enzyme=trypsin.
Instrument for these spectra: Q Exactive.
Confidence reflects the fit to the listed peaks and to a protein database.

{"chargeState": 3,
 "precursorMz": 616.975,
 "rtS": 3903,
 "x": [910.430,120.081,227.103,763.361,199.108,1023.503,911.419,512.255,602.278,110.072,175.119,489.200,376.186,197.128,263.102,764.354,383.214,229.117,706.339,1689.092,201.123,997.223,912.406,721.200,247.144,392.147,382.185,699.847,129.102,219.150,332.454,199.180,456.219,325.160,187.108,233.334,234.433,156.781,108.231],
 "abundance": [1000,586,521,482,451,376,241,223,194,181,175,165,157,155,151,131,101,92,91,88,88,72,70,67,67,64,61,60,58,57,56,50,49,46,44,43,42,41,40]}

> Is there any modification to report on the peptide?
Yes, the following: cyclisation to pyroglutamate on the N-terminus.

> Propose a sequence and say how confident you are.
(pyro)-QIPEFDLIFGGHEHAR, 0.99

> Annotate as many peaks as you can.
- 110.072: imm. H
- 120.081: imm. F
- 175.119: y1
- 197.128: a2
- 199.108: internal-PE-CO
- 201.123: internal-DL-CO
- 227.103: internal-PE
- 229.117: internal-DL
- 263.102: internal-FD
- 325.160: y5++
- 376.186: internal-FDL
- 382.185: y7++
- 383.214: y3
- 392.147: internal-EFD
- 489.200: internal-PEFD
- 512.255: y4
- 602.278: internal-PEFDL
- 699.847: y12++
- 706.339: y6
- 763.361: y7
- 910.430: y8
- 1023.503: y9

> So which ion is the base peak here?
The ion observed at m/z 910.430 is y8. It represents the last 8 residues (FGGHEHAR), charge 1+.

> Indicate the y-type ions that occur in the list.
y1, y3, y4, y5, y6, y7, y8, y9 and y12.

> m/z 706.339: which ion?
It is y6 at m/z 706.339: the last 6 residues (GHEHAR), charge 1+.